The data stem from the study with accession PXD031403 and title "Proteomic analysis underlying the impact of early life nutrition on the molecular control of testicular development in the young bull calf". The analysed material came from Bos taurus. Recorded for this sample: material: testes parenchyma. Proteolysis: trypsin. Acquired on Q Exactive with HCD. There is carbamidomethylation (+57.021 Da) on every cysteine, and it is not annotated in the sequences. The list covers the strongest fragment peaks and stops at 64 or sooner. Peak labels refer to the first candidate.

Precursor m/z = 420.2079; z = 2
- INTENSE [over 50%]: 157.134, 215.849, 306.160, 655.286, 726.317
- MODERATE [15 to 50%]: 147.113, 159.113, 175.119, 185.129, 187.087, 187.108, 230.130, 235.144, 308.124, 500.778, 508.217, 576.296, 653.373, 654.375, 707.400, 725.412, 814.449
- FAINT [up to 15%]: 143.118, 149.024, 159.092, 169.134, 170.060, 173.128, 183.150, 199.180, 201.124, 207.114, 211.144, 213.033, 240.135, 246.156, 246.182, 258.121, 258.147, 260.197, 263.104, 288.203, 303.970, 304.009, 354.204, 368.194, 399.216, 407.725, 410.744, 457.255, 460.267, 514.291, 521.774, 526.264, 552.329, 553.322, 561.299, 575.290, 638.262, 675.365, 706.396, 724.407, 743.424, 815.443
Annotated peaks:
175.119	y1 +R
306.160	y2 +M
508.217	y4 +SD
655.286	y5 +F
726.317	y6 +A
185.129	b2 +LA
638.262	y5-NH3
157.134	a2
Proposed sequence: LAFSDMR, probability 0.98
Molecular formula: C36H58N10O11S
Precursor error: +0.6 ppm
Intensity explained: 36%
Cleavages seen: 5 of 6
Observed mass: 838.401 Da